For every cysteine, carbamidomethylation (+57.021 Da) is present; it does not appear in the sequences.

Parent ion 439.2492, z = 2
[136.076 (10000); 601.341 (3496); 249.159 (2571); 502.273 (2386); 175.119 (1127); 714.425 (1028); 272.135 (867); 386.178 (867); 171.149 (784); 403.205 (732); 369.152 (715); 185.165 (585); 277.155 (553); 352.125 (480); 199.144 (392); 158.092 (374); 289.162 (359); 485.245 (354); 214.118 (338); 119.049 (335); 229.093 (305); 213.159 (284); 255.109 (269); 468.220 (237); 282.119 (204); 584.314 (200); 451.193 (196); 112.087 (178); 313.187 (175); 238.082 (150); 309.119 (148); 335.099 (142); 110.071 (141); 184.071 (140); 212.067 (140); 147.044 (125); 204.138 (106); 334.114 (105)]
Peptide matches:
1. YLVVNNR (prob. 0.99)
Mods: none; Formula: C39H64N12O11; Calculated mass: 876.4818 Da; Precursor error: +2.4 ppm; Explained intensity: 88%; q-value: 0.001; Protein match: Uncharacterized protein (MGAL_10B068679, A0A8B6CG35); Protein's organism: Mytilus galloprovincialis; Precursor neutral mass: 876.484 Da
Ion assignments:
112.09 imm R-NH3
136.08 imm Y
158.09 y1-NH3
171.15 internal VV-CO
175.12 y1
185.17 internal LV-CO
199.14 internal VV
213.16 internal LV
214.12 internal VN
229.09 internal NN
249.16 a2
272.14 y2-NH3
277.16 b2
289.16 y2
313.19 internal VVN
386.18 y3-NH3
403.21 y3
485.25 y4-NH3
502.27 y4
584.31 y5-NH3
601.34 y5
714.43 y6

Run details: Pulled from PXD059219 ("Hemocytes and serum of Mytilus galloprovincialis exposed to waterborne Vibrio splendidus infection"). Organism: Mytilus galloprovincialis. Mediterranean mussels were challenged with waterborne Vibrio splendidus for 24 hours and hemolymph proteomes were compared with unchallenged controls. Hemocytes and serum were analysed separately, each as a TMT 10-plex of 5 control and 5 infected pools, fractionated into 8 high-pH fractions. The sample: run type: fraction series; material: hemocytes; tmt mix: 5 control and 5 Vibrio splendidus infected pools; fraction: high pH fraction 2. The protease used was trypsin. The measurements were made on LTQ Orbitrap Elite.